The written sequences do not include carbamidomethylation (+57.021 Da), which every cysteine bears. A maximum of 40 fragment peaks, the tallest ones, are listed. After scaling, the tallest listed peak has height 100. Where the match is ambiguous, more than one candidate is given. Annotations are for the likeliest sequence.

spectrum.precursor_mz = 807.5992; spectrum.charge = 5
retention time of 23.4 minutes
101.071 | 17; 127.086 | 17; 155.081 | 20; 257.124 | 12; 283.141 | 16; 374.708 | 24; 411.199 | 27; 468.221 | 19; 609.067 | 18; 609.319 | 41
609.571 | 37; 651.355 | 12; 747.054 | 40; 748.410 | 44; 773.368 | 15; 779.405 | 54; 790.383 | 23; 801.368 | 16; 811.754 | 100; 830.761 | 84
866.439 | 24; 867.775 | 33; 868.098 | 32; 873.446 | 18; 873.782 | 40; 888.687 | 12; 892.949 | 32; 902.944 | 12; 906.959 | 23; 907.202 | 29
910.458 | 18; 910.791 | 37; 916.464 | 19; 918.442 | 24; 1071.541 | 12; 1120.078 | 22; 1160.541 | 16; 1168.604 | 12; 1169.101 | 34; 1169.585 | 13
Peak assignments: imm. Q at 101.071, a2 at 127.086, b2 at 155.081, internal-QQ at 257.124, b3 at 283.141, y7++ at 374.708, b4 at 411.199, b5 at 468.221, y6 at 651.355, y22+++ at 747.054, y7 at 748.410, y23+++ at 779.405, b8 at 790.383, y24+++ at 811.754, y25+++ at 830.761, y17++ at 866.439, y26+++ at 873.446, y26+++ isotope at 873.782, b9 at 918.442, y21++ at 1071.541, y22++ at 1120.078, b12 at 1160.541, y23++ at 1168.604
Plausible peptides: {"GPQQGPPQQGGQQQQGPPPPQGKPQGPPQQGGHPPPPQGR": 0.90}
Molecular formula: C173H265N59O54
Monoisotopic mass: 4032.9804 Da
Precursor mass error: -5.1 ppm
Organism: Homo sapiens

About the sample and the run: The sample material stems from Homo sapiens. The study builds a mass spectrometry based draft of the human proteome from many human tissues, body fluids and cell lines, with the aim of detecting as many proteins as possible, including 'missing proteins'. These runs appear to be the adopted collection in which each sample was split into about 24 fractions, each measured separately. Ion dissociation was performed by HCD.